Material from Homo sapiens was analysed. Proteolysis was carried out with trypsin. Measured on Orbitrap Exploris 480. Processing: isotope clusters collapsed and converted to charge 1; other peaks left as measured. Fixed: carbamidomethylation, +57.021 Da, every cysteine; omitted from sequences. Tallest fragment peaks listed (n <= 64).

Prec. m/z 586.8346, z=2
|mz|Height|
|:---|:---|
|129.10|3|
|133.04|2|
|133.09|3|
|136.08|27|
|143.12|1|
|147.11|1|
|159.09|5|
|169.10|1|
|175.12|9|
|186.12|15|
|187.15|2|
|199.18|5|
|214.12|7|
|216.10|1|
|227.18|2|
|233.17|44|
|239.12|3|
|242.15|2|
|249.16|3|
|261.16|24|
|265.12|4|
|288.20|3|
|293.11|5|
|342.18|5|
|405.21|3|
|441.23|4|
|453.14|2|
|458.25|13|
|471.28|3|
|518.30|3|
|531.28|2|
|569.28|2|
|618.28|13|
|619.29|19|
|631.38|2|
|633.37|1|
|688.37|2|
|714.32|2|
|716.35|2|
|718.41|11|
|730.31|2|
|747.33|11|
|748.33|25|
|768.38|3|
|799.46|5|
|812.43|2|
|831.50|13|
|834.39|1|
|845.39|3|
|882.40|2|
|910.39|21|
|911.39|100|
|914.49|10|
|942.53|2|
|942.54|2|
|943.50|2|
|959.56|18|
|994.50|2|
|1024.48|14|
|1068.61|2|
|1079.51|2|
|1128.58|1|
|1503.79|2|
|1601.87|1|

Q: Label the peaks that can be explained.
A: 175.12 [y1] | 186.12 [a2] | 214.12 [b2] | 342.18 [b3] | 405.21 [y3] | 471.28 [y8-H2O++] | 518.30 [y4] | 631.38 [y5] | 718.41 [y6] | 831.50 [y7] | 942.53 [y8-NH3] | 959.56 [y8]

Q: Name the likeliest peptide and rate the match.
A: NVQLSLLTER
Confidence: 0.99

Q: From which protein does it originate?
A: Double-strand break repair protein MRE11 (MRE11, P49959), residues 443 to 452.